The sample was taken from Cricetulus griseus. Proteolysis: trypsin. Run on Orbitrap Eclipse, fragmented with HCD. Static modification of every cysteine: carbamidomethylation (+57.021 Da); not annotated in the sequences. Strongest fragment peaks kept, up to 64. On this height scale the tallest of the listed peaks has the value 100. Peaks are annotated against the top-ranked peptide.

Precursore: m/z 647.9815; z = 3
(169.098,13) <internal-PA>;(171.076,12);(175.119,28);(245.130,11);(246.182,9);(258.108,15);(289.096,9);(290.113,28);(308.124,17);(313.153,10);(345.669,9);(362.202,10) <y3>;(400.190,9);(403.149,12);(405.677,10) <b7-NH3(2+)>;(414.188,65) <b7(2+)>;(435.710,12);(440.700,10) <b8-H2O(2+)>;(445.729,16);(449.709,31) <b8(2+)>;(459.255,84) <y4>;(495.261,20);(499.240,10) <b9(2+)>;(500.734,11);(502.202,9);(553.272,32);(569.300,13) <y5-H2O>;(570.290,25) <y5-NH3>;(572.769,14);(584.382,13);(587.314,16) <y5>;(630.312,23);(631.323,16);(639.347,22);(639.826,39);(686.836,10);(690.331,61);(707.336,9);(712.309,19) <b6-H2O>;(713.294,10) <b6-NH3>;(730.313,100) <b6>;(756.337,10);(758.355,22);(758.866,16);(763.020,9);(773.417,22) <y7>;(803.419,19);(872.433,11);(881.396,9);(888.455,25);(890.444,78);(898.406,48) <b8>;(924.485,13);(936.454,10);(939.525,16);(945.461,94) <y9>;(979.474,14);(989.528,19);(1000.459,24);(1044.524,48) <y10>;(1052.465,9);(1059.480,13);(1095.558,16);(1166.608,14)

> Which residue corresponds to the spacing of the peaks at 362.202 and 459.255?
A difference of 97.053 is observed; it matches proline (P), residue mass 97.053.

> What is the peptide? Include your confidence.
TEHFTNPAVGDSVQPSQK
P(correct): 99%
Likely co-fragmented peptide: GSYVSIHSSGFR/2 at m/z 648.82, with y1 175.119, b3 308.124, y5 553.272, y6 690.331, y7 803.419, y8 890.444